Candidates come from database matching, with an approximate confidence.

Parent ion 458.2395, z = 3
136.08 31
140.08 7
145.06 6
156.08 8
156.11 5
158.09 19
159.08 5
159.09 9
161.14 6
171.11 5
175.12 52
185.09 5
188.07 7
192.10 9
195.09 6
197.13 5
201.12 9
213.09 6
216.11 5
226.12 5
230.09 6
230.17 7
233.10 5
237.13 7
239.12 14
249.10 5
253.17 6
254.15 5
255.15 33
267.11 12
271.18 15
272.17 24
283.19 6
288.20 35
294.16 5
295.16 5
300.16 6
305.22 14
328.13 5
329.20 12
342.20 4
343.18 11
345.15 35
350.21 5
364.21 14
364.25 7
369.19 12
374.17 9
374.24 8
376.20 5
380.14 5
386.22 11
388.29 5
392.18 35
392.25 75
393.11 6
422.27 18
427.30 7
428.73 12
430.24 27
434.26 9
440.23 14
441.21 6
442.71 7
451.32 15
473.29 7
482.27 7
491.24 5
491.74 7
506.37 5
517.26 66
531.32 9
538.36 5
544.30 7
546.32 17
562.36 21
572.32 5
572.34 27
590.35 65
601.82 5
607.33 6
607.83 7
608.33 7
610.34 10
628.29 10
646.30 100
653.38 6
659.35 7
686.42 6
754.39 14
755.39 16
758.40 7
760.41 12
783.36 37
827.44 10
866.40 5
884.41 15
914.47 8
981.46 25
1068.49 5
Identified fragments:
175.12  y1 +R
272.17  y2 +P
386.22  y3 +N
517.26  y4 +M
646.30  y5 +E
783.36  y6 +H
392.18  y6^2
884.41  y7 +T
442.71  y7^2
981.46  y8 +P
491.24  y8^2
392.25  b1 +(tmtpro)-S
590.35  b3 +PT
364.21  b4^2 +H
428.73  b5^2 +E
158.09  y1-NH3
255.15  y2-NH3
369.19  y3-NH3
628.29  y5-H2O
866.40  y7-H2O
572.34  b3-H2O
364.25  a1
562.36  a3
239.12  int. TH
249.10  int. HE-H2O
267.11  int. HE
305.22  intact tag
Possible identities: {"(tmtpro)-SPTHEMNPR": 0.99}
PTMs: a TMTpro tag on the N-terminus
Calculated mass: 1371.6890 Da
Bonds covered: 8 of 8
Neutral mass: 1371.697 Da
Residues whose order the peaks leave open: none

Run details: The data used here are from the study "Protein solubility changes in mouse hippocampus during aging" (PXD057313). The specimen is from Mus musculus. Sample conditions: run type: fraction series; material: hippocampus; fraction: 27. The protease here was trypsin. Fragment spectra were generated by HCD and measured on Orbitrap Exploris 480.